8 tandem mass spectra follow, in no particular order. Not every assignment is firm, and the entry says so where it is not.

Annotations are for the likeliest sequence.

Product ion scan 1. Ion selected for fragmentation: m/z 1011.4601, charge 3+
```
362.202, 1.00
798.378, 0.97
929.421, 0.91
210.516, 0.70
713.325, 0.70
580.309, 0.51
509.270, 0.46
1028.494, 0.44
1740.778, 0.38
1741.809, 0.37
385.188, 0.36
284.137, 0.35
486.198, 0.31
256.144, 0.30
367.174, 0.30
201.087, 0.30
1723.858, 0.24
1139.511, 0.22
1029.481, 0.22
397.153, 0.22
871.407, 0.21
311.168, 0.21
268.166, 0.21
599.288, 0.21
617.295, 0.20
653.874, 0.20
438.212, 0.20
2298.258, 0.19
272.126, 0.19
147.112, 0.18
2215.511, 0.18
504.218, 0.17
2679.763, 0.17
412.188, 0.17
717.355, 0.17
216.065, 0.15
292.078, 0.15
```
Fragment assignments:
- 147.112: y1+
- 362.202: y3+
- 509.270: y4+
- 580.309: y5+
- 798.378: y7+
- 929.421: y8+
- 1028.494: y9+
- 201.087: b2+
- 504.218: b5+
- 617.295: b6+
- 1139.511: y10-NH3+
- 486.198: b5-H2O+
- 599.288: b6-H2O+
- 256.144: int(PW-CO)
- 272.126: int(AEA)
- 284.137: int(PW)
- 292.078: int(C(+57.02)M)
- 367.174: int(PWT-H2O)
- 385.188: int(PWT)
- 713.325: int(PWTAEQ)
Top candidate: EAMTAIAEAC(+57.02)MLPWTAEQVMSMAFSQK - very likely, 90%
Backbone bonds with an ion: 10 of 26
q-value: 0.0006
Order not fixed by the main ion series: E1-A2, M3-A5, A7-Q18, S21-M22, S25-Q26

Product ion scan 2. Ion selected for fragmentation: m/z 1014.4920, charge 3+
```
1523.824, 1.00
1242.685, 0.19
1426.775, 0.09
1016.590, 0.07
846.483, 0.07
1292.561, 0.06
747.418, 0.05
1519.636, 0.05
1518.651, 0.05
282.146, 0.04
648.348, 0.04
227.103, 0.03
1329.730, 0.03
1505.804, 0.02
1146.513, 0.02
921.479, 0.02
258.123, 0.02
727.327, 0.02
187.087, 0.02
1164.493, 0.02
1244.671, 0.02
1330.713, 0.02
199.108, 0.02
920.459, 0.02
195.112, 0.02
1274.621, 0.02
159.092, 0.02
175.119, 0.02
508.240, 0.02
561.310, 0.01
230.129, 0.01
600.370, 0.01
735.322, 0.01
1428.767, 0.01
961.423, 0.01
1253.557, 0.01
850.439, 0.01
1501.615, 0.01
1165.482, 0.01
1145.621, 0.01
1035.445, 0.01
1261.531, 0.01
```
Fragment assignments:
- 175.119: y1+
- 561.310: y4+
- 648.348: y5+
- 747.418: y6+
- 846.483: y7+
- 1016.590: y9+
- 1145.621: y10+
- 1242.685: y11+
- 1329.730: y12+
- 1426.775: y13+
- 1523.824: y14+
- 258.123: b2+
- 1164.493: b10+
- 1292.561: b11+
- 1518.651: b13+
- 1505.804: y14-H2O+
- 1501.615: b13-NH3+
- 230.129: a2+
- 195.112: int(PP)
- 199.108: int(PE-CO)
- 227.103: int(PE)
- 282.146: int(PPS)
- 508.240: int(PEPPS)
- 159.092: immonium W
Top candidate: AWDGQSFKEDQPEPPSPEGIVVSWLSR - near certain, 99%
Backbone bonds with an ion: 14 of 26
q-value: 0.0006
Order not fixed by the main ion series: A1-W2, D3-D10, P12-E13, G19-I20, W24-S26

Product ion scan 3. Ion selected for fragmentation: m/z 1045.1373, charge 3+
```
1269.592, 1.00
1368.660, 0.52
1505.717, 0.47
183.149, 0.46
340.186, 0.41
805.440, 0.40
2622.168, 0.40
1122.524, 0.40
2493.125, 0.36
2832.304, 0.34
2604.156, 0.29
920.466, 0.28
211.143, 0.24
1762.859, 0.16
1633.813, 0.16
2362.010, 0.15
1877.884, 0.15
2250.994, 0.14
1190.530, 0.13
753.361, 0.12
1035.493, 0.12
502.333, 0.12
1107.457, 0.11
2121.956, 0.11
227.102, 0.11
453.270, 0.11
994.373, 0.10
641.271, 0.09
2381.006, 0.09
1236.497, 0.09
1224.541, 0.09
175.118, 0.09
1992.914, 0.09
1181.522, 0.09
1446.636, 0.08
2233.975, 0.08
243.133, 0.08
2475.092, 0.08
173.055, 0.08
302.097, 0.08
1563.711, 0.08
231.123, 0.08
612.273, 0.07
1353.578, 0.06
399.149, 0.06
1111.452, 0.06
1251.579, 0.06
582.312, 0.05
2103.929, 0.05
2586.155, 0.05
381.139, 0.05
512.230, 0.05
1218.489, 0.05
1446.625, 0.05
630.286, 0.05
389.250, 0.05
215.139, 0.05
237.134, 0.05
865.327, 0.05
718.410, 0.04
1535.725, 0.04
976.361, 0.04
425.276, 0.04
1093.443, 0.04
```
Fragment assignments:
- 175.118: y1+
- 389.250: y3+
- 502.333: y4+
- 718.410: y6+
- 805.440: y7+
- 920.466: y8+
- 1035.493: y9+
- 1122.524: y10+
- 1269.592: y11+
- 1368.660: y12+
- 1505.717: y13+
- 753.361: y13++
- 1633.813: y14+
- 1762.859: y15+
- 1877.884: y16+
- 1992.914: y17+
- 2121.956: y18+
- 2250.994: y19+
- 1190.530: y20++
- 2493.125: y21+
- 2622.168: y22+
- 2832.304: y24+
- 173.055: b2+
- 302.097: b3+
- 399.149: b4+
- 512.230: b5+
- 641.271: b6+
- 1251.579: y11-H2O+
- 2103.929: y18-H2O+
- 2233.975: y19-NH3+
- 2362.010: y20-H2O+
- 1181.522: y20-H2O++
- 2475.092: y21-H2O+
- 2604.156: y22-H2O+
- 381.139: b4-H2O+
- 183.149: int(PI-CO)
- 211.143: int(PI)
- 215.139: int(LT)
- 227.102: int(EP)
- 237.134: int(HV)
- 243.133: int(IE)
- 340.186: int(EPI)
- 453.270: int(PIEI)
- 582.312: int(PIEIE)
Top candidate: DGEPIEIEEEDDEKHVFSDDSSELTIR - near certain, 99%
Backbone bonds with an ion: 23 of 26
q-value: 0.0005
Order not fixed by the main ion series: D1-G2, S22-E23, T25-I26

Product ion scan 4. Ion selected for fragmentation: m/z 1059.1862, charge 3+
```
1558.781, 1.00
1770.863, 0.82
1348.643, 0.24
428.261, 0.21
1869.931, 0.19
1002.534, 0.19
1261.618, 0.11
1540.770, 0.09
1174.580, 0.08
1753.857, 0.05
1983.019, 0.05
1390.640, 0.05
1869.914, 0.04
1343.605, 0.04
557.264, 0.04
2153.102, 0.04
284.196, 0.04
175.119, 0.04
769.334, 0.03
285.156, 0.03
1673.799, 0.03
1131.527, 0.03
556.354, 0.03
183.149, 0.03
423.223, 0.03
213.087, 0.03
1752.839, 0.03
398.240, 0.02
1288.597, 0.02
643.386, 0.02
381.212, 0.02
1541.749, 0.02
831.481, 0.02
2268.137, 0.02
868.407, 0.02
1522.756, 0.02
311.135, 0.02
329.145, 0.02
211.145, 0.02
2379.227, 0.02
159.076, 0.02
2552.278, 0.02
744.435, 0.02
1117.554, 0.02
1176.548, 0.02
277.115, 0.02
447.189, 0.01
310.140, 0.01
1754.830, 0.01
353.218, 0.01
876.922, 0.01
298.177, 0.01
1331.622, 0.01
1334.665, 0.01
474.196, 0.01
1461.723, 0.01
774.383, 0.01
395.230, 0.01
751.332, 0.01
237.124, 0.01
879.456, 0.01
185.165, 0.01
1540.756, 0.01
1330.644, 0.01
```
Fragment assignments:
- 175.119: y1+
- 428.261: y4+
- 556.354: y5+
- 643.386: y6+
- 744.435: y7+
- 1002.534: y10+
- 1117.554: y11+
- 1174.580: y12+
- 1261.618: y13+
- 1348.643: y14+
- 1461.723: y15+
- 1558.781: y16+
- 1673.799: y17+
- 1770.863: y18+
- 1869.931: y19+
- 1983.019: y20+
- 2153.102: y22+
- 2552.278: y26+
- 159.076: b2+
- 1330.644: y14-H2O+
- 1331.622: y14-NH3+
- 1540.770: y16-H2O+
- 1541.749: y16-NH3+
- 1752.839: y18-H2O+
- 1753.857: y18-NH3+
- 876.922: y18-H2O++
- 329.145: b4-H2O+
- 1288.597: b13-H2O+
- 183.149: int(PL-CO)
- 211.145: int(PL)
- 213.087: int(PD)
- 284.196: int(GLL)
- 285.156: int(LNG)
- 298.177: int(PLS)
- 310.140: int(PDP)
- 398.240: int(LNGL)
- 423.223: int(PDPL)
Top candidate: ASSTYNGDLNGLLVPDPLSSGDGNSTSKPGVR - near certain, 99%
Backbone bonds with an ion: 19 of 31
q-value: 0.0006
Order not fixed by the main ion series: A1-S2, S3-N6, G7-N10, G11-L12, G23-S25, P29-V31

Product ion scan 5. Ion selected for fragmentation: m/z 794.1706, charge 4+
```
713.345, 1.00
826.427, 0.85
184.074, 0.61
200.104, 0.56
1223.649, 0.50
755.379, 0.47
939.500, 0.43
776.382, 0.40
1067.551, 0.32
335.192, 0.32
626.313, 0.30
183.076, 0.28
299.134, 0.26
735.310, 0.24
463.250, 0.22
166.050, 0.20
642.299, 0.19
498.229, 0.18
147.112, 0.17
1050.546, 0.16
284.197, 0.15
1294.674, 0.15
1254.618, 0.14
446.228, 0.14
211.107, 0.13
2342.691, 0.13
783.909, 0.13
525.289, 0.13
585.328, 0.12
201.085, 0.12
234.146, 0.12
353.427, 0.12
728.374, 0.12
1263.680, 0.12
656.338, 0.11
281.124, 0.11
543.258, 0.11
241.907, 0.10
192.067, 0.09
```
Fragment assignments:
- 147.112: y1+
- 234.146: y2+
- 335.192: y3+
- 463.250: y4+
- 626.313: y5+
- 713.345: y6+
- 826.427: y7+
- 1223.649: y11+
- 200.104: b2+
- 498.229: b5+
- 446.228: y4-NH3+
- 1050.546: y9-NH3+
- 525.289: y9-H2O++
- 183.076: b2-NH3+
- 201.085: int(AE)
- 281.124: int(PSN-H2O)
- 284.197: int(IGL)
- 299.134: int(PSN)
Top candidate: AQPSNPVMLPTM(+15.99)IGLLAEAGVQLLSYQTSK - toss-up, 45% or AQPSNPVM(+15.99)LPTMIGLLAEAGVQLLSYQTSK - toss-up, 45%
The fragments leave the site open.

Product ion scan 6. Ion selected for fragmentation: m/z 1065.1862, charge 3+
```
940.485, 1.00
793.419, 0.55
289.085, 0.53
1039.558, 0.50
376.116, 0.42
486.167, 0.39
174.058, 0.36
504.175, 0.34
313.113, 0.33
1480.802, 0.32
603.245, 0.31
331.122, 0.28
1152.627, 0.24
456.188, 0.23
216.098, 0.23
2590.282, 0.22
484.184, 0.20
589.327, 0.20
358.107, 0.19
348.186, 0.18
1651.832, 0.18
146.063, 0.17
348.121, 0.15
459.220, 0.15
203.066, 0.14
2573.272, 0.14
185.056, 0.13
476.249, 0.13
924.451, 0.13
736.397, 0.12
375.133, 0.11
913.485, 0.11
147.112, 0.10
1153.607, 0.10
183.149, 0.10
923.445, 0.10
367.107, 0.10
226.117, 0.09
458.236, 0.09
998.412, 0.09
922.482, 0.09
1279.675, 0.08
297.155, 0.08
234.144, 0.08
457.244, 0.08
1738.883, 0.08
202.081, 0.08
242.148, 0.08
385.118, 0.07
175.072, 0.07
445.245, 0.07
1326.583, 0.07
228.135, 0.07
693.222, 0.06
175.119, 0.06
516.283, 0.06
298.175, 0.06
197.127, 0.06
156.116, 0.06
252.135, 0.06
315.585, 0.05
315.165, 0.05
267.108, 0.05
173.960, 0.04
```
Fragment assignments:
- 147.112: y1+
- 234.144: y2+
- 348.186: y3+
- 476.249: y4+
- 589.327: y5+
- 736.397: y6+
- 793.419: y7+
- 940.485: y8+
- 1039.558: y9+
- 1152.627: y10+
- 1480.802: y13+
- 174.058: b1+
- 289.085: b2+
- 376.116: b3+
- 504.175: b4+
- 603.245: b5+
- 458.236: y4-H2O+
- 459.220: y4-NH3+
- 922.482: y8-H2O+
- 923.445: y8-NH3+
- 2573.272: y24-H2O+
- 358.107: b3-H2O+
- 486.167: b4-H2O+
- 146.063: a1+
- 348.121: a3+
- 175.072: int(DS-CO)
- 185.056: int(DS-H2O)
- 202.081: int(SN)
- 203.066: int(DS)
- 216.098: int(SQ)
- 228.135: int(QV)
- 242.148: int(LQ)
- 267.108: int(EH)
- 297.155: int(SQV-H2O)
- 313.113: int(DSQ-H2O)
- 315.165: int(SQV)
- 331.122: int(DSQ)
Top candidate: (+42.01)-MDSQVSNGSGLDTEHITNLLVFGFLQNSK - near certain, 99%
Backbone bonds with an ion: 16 of 28
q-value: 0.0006
Order not fixed by the main ion series: S6-I16, T17-L19

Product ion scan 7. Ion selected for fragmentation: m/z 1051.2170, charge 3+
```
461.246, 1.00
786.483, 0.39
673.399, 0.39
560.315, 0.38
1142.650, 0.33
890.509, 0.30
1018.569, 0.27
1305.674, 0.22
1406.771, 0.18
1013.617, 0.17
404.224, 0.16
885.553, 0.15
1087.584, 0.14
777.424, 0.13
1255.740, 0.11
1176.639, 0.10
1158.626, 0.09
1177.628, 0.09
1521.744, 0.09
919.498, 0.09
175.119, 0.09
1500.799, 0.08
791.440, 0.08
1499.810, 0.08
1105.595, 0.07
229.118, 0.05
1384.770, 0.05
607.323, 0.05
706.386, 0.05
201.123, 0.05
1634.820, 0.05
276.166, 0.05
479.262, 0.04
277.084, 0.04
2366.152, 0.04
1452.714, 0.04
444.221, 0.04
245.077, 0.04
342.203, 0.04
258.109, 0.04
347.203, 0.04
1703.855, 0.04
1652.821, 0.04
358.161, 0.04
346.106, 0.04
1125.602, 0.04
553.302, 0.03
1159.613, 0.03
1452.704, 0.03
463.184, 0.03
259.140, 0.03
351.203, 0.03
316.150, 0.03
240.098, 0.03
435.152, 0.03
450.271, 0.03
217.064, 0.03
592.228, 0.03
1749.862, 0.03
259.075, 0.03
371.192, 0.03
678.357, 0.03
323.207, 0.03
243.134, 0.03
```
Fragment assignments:
- 175.119: y1+
- 276.166: y2+
- 347.203: y3+
- 404.224: y4+
- 461.246: y5+
- 560.315: y6+
- 673.399: y7+
- 786.483: y8+
- 885.553: y9+
- 1013.617: y10+
- 1142.650: y11+
- 1255.740: y12+
- 1384.770: y13+
- 1499.810: y14+
- 351.203: b4+
- 450.271: b5+
- 706.386: b7+
- 777.424: b8+
- 890.509: b9+
- 1018.569: b10+
- 1105.595: b11+
- 1176.639: b12+
- 1305.674: b13+
- 1452.714: b14+
- 1652.821: b16+
- 2366.152: b22+
- 259.140: y2-NH3+
- 444.221: y5-NH3+
- 1087.584: b11-H2O+
- 1158.626: b12-H2O+
- 1159.613: b12-NH3+
- 1521.744: b15-H2O+
- 1634.820: b16-H2O+
- 1703.855: b17-CH4SO+
- 1749.862: b17-H2O+
- 323.207: a4+
- 201.123: int(SL)
- 229.118: int(LD)
- 240.098: int(EQ-H2O)
- 243.134: int(EI)
- 245.077: int(DE)
- 258.109: int(EQ)
- 259.075: int(EM(+15.99)-H2O)
- 277.084: int(EM(+15.99))
- 316.150: int(SLD)
- 358.161: int(LDE)
- 371.192: int(IEQ)
- 435.152: int(SAEM(+15.99))
- 463.184: int(M(+15.99)SLD)
- 479.262: int(PGPVQ)
- 607.323: int(PGPVQQ)
Top candidate: VPGPVQQALQSAEM(+15.99)SLDEIEQVILVGGATR - near certain, 98%
Backbone bonds with an ion: 24 of 29
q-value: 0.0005
Order not fixed by the main ion series: V1-P4, S15-L16

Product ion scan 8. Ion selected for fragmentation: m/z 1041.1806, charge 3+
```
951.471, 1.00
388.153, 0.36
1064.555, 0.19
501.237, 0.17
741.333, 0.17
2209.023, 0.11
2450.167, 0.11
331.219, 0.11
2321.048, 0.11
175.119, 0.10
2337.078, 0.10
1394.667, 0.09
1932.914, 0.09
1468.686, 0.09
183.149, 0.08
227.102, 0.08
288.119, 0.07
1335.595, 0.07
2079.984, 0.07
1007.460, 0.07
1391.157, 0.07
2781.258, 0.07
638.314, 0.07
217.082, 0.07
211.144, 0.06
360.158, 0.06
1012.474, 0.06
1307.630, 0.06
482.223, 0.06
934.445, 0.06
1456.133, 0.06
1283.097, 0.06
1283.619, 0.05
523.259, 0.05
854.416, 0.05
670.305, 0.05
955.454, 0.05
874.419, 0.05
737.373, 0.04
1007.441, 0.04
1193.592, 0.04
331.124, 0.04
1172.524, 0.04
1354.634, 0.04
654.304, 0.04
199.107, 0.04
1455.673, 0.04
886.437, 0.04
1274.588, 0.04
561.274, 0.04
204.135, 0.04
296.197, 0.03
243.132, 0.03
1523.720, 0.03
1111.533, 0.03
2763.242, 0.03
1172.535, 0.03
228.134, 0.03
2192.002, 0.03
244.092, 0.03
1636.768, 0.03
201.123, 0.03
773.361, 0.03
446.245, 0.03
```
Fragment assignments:
- 175.119: y1+
- 523.259: y4+
- 654.304: y5+
- 741.333: y6+
- 854.416: y7+
- 951.471: y8+
- 1064.555: y9+
- 1193.592: y10+
- 1307.630: y11+
- 1394.667: y12+
- 1523.720: y13+
- 217.082: b2+
- 288.119: b3+
- 1172.535: b11+
- 934.445: y8-NH3+
- 1354.634: b13-H2O+
- 1468.686: b14-NH3+
- 183.149: int(LP-CO)
- 201.123: int(LS)
- 211.144: int(LP)
- 228.134: int(NL)
- 243.132: int(LE)
- 244.092: int(NE)
- 331.124: int(ESN)
Top candidate: SEAMNGNLQNILSLLESNELPLSMNSFR - near certain, 99%
Backbone bonds with an ion: 14 of 27
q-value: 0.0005
Order not fixed by the main ion series: S1-E2, M4-I11, L12-L15, N25-F27

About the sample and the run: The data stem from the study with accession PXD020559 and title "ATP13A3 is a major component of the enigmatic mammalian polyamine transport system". The material is from Cricetulus griseus. The study asks why mutant Chinese hamster ovary cells (CHO-MG) take up less polyamine and resist the polyamine synthesis inhibitor MGBG. Label-free membrane proteomics compared four biological replicates each of wild-type CHO and CHO-MG cells, alongside genome sequencing and knockdown or complementation of ATP13A3. The digest was prepared with trypsin. The instrument was Q Exactive HF. Fragment m/z values are singly charged equivalents where a charge could be assigned, and as recorded otherwise.